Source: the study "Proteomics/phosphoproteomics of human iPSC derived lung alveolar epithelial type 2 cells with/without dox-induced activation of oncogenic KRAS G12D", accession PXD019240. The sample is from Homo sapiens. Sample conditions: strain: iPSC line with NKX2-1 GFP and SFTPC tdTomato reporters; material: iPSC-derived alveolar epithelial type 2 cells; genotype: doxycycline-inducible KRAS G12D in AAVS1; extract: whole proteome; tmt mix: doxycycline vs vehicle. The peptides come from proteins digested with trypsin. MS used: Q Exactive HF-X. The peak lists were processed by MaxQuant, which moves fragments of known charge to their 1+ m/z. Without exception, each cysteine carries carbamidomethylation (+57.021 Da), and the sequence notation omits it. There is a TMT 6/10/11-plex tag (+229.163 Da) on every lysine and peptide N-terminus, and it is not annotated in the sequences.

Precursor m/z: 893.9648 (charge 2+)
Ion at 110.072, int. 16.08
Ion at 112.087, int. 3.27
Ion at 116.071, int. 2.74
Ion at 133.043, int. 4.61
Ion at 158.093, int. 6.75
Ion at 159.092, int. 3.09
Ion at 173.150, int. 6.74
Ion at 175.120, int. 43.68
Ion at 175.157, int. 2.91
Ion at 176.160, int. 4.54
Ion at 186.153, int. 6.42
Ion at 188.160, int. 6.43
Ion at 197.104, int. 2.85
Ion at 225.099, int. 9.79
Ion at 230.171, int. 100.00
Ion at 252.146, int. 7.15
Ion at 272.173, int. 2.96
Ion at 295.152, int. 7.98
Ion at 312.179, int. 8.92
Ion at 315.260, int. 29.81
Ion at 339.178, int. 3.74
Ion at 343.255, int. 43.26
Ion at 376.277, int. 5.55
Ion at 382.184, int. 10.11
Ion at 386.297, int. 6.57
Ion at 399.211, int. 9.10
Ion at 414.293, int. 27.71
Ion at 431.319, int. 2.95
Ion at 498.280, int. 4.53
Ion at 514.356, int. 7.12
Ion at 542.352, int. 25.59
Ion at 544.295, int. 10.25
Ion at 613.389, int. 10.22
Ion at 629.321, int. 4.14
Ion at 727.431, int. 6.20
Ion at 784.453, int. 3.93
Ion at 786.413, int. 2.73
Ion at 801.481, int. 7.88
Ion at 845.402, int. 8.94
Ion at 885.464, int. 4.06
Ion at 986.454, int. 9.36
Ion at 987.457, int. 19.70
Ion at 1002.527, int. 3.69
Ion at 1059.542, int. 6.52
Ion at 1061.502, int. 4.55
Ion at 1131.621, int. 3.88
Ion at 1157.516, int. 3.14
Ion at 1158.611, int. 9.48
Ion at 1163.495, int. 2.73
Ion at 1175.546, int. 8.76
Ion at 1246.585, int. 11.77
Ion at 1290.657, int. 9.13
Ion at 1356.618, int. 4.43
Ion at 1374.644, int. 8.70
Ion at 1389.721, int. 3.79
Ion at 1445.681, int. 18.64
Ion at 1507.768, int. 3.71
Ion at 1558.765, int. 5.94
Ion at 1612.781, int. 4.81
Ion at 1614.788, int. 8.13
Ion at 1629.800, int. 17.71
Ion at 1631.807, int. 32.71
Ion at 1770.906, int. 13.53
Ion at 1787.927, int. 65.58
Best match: LAQSNGW[+15.9949]GVMVSHR
Estimated confidence: near certain, 99%
Also possible: none in contention
Modified residues: oxidation on W7; Calculated mass: 1785.9147 Da; Error: +0.2 ppm; Share of listed intensity explained: 50%; Bond coverage: 10 of 13; Residues whose order the peaks leave open: S4-W7
Annotation: [(110.07, "imm H"), (112.09, "imm R-NH3"), (158.09, "y1-NH3"), (159.09, "imm W"), (175.12, "y1"), (230.17, "tag ion"), (295.15, "y2-NH3"), (312.18, "y2"), (315.26, "a1"), (343.26, "b1"), (382.18, "y3-NH3"), (386.30, "a2"), (399.21, "y3"), (414.29, "b2"), (498.28, "y4"), (514.36, "a3"), (542.35, "b3"), (629.32, "y5"), (1002.53, "b7"), (1059.54, "b8"), (1158.61, "b9"), (1356.62, "y12-NH3")]